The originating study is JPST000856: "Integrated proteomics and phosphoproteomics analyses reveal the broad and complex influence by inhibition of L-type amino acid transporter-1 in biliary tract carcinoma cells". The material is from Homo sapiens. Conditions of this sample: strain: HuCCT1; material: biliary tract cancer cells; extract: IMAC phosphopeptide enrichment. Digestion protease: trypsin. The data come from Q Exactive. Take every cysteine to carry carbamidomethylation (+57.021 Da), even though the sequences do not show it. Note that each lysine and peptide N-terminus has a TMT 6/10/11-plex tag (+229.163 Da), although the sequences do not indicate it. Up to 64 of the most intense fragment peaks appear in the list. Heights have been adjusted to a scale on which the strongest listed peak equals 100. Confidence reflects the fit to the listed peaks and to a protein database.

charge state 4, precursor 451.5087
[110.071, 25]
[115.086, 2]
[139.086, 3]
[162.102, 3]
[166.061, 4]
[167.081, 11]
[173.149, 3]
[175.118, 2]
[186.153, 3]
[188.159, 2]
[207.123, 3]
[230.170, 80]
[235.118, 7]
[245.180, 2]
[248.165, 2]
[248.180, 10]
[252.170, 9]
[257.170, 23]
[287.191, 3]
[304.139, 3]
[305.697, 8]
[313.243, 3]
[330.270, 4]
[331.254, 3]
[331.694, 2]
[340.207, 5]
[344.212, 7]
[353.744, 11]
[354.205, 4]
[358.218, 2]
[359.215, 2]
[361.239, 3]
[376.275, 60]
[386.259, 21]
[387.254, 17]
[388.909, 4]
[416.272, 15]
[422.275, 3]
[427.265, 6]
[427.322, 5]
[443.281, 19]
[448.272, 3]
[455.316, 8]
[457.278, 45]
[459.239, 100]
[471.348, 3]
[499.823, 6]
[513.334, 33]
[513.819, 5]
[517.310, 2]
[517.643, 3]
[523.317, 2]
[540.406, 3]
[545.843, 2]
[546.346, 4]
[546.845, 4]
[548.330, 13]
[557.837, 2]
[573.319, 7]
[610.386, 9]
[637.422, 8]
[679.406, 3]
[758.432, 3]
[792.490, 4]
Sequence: GGDPKLS[Phospho]PHK
Confidence: 0.99
PTMs: phosphorylation on S7 | Formula: C69[13C]12H135N17[15N]3O23P | Error: -0.2 ppm | Intensity explained: 67% | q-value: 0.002 | Cleavage: one end was not made by the enzyme | Residues whose order the peaks leave open: P4-K5
Fragment assignments: [(459.239, "b3"), (230.170, "whole tag"), (376.275, "y1"), (457.278, "b5++"), (513.334, "y2"), (110.071, "immonium H"), (257.170, "y2++"), (548.330, "b7-H3PO4++"), (610.386, "y3"), (455.316, "int PK"), (305.697, "y3++"), (344.212, "b2"), (235.118, "int PH"), (340.207, "y4-H3PO4++"), (513.819, "b6++"), (427.322, "int PK-CO"), (792.490, "y5-H3PO4"), (471.348, "int KL"), (207.123, "int PH-CO"), (679.406, "y4-H3PO4"), (448.272, "b5-H2O++"), (287.191, "b1")]